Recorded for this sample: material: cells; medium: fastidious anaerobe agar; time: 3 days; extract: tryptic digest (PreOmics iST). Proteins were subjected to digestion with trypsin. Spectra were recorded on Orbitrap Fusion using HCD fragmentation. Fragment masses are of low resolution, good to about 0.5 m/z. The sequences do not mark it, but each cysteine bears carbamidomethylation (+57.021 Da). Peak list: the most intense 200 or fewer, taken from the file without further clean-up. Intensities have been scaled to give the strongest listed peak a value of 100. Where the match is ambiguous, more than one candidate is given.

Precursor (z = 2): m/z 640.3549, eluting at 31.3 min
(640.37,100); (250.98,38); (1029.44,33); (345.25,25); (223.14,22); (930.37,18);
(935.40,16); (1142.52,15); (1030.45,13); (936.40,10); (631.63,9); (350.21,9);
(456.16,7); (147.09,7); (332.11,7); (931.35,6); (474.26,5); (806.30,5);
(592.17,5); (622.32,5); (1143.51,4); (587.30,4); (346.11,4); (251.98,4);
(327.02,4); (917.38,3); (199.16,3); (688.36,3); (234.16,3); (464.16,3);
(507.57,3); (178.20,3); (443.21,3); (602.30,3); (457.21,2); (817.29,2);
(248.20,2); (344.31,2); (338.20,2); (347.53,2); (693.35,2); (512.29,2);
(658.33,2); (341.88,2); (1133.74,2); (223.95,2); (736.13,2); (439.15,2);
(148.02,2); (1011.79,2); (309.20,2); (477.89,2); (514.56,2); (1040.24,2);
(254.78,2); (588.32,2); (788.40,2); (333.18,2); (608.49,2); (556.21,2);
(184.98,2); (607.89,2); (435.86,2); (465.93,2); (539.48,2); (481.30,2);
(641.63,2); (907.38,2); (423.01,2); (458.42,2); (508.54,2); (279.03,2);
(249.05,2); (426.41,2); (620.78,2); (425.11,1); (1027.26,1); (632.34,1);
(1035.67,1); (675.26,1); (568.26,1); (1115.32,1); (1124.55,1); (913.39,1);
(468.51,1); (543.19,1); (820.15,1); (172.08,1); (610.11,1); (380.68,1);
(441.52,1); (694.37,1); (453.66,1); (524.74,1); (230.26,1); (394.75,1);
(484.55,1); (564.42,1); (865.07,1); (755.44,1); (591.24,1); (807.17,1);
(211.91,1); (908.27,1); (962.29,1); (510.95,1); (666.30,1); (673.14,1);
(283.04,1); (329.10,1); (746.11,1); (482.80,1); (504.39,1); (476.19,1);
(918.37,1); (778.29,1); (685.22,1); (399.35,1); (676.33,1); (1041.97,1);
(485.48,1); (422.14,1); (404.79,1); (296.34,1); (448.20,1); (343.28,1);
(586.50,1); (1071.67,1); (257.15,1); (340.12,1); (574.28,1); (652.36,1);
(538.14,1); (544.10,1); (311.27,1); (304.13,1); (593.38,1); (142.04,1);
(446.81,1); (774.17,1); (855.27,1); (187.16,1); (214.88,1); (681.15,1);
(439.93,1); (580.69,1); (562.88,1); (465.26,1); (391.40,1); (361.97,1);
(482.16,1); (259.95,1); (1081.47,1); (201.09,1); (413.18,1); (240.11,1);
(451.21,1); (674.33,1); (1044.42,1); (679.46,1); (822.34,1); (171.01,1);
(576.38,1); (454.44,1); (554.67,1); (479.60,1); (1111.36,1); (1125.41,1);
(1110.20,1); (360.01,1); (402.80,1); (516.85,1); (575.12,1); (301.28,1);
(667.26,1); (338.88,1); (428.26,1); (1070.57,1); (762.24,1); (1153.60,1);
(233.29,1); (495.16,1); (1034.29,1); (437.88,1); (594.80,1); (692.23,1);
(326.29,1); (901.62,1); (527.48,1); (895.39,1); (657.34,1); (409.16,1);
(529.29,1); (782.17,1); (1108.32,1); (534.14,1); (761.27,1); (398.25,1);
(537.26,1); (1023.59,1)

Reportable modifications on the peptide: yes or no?
None.

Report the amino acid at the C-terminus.
K = lysine.

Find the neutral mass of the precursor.
1278.695 Da, i.e. (m/z − 1.00728) × 2.

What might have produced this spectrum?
{"HLVNQTIEPTK": "high"}

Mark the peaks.
250.98 b2
1029.44 y9
345.25 y3
223.14 a2
930.37 y8
935.40 b8
1142.52 y10
1030.45 y9 iso1
936.40 b8 iso1
350.21 b3
456.16 y4-H2O
147.09 y1
332.11 b3-H2O
931.35 y8 iso1
474.26 y4
806.30 b7
592.17 b5
1143.51 y10 iso1
587.30 y5
327.02 y3-H2O
917.38 b8-H2O
688.36 y6
464.16 b4
248.20 y2
693.35 b6
588.32 y5 iso1
675.26 b6-H2O
694.37 b6 iso1
807.17 b7 iso1
918.37 b8-H2O iso1
465.26 b4 iso1

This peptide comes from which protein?
Chaperone protein DnaK (dnaK, D6GR87), residues 283 to 293.

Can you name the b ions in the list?
b2, b3, b4, b5, b6, b7 and b8.